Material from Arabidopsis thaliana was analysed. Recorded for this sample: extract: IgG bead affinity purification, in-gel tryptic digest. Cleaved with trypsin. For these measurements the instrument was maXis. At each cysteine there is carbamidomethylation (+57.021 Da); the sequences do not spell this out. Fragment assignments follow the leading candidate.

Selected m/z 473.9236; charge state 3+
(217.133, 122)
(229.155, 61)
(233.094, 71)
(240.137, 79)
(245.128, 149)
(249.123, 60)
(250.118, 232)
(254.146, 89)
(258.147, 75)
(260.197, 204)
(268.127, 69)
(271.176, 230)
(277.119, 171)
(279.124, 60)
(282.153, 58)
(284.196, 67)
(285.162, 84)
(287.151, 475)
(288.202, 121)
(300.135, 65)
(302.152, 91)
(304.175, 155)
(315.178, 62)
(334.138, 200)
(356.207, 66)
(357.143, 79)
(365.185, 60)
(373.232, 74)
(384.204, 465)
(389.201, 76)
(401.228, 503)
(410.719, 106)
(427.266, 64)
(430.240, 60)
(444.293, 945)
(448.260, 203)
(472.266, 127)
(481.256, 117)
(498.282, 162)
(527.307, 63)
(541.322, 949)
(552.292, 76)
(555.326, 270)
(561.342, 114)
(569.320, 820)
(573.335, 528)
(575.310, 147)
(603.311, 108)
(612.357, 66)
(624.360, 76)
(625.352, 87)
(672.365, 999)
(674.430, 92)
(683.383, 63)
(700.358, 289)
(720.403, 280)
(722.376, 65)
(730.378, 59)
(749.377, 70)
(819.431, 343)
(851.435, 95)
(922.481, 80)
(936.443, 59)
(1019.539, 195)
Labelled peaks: 288.202 = y2 | 444.293 = y4 | 573.335 = y5 | 720.403 = y6 | 851.435 = y7 | 922.481 = y8 | 1019.539 = y9 | 245.128 = b2 | 401.228 = b3 | 498.282 = b4 | 569.320 = b5 | 285.162 = b5(2+) | 700.358 = b6 | 271.176 = y2-NH3 | 427.266 = y4-NH3 | 555.326 = y5-H2O | 384.204 = b3-NH3 | 481.256 = b4-NH3 | 552.292 = b5-NH3 | 217.133 = a2 | 373.232 = a3 | 541.322 = a5 | 672.365 = a6 | 249.123 = FE-CO internal | 277.119 = FE internal | 300.135 = PAM internal | 304.175 = FR internal | 334.138 = FEG internal | 472.266 = FRPA internal
Plausible peptides:
1. PFRPAMFEGVLR (prob. 0.99)
Modified residues: none | Elemental formula: C66H102N18O15S | Monoisotopic mass: 1418.7493 Da | Share of listed intensity explained: 69% | Cleavages seen: 8 of 11 | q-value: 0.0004 | Measured neutral mass: 1418.749 Da